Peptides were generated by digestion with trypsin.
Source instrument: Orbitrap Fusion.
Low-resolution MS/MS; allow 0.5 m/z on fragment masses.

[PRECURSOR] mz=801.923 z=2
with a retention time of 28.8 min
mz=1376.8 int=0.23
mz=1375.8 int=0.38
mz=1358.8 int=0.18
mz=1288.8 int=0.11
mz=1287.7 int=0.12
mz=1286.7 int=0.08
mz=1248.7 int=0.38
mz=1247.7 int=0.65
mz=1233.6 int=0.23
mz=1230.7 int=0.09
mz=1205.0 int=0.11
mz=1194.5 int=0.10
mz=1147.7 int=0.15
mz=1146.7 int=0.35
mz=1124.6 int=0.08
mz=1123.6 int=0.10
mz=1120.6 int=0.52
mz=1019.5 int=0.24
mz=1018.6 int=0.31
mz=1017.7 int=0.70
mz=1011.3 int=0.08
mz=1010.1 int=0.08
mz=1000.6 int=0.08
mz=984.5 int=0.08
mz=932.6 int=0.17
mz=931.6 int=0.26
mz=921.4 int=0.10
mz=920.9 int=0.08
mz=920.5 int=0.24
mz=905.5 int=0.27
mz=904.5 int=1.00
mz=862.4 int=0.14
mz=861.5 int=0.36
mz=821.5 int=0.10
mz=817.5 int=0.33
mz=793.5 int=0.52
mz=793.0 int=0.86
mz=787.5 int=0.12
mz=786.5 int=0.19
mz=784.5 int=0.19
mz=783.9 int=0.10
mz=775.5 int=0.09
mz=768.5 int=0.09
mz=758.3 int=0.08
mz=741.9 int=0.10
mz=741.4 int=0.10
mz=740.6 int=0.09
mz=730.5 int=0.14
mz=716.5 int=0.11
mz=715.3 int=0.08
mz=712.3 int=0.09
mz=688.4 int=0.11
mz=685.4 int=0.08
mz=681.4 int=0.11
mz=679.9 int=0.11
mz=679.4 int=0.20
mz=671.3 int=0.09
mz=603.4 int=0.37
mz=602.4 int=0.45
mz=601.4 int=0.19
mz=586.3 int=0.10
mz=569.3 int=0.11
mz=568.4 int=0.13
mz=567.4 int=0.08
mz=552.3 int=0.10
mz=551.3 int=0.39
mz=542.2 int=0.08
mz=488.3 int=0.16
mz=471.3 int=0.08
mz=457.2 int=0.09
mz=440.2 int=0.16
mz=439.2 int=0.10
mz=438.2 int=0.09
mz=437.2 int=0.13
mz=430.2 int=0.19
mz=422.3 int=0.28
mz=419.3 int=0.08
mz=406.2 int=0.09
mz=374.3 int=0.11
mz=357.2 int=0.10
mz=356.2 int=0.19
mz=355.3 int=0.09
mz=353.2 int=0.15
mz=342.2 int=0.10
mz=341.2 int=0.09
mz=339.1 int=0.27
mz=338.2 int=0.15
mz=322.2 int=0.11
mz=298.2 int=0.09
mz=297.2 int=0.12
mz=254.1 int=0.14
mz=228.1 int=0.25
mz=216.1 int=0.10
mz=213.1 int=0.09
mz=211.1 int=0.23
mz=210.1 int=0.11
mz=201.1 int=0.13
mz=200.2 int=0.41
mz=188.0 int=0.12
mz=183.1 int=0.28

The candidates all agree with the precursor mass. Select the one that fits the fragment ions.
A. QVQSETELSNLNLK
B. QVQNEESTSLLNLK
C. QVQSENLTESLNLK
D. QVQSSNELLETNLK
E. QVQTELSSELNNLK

E, namely QVQTELSSELNNLK.

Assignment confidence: very strong, 99%
Ion assignments: y3 +NLK at 374.3 | y4 +N at 488.3 | y5 +L at 601.4 | y6 +E at 730.5 | y7 +S at 817.5 | y8 +S at 904.5 | y9 +L at 1017.7 | y10 +E at 1146.7 | y11 +T at 1247.7 | y12 +Q at 1375.8 | y12^2+ at 688.4 | b2 +QV at 228.1 | b3 +Q at 356.2 | b4 +T at 457.2 | b5 +E at 586.3 | b7 +LS at 786.5 | y4-NH3 at 471.3 | y9-NH3 at 1000.6 | y11-NH3 at 1230.7 | b2-NH3 at 211.1 | b3-H2O at 338.2 | b3-NH3 at 339.1 | b4-H2O at 439.2 | b4-NH3 at 440.2 | b5-H2O at 568.4 | b6-H2O at 681.4 | b7-H2O at 768.5 | b9-H2O at 984.5 | a2 at 200.2 | prec-H2O^2+ at 793.0 | b7 isotope at 787.5 | y8 isotope at 905.5 | y9 isotope at 1018.6 | y10 isotope at 1147.7 | y11 isotope at 1248.7 | y12 isotope at 1376.8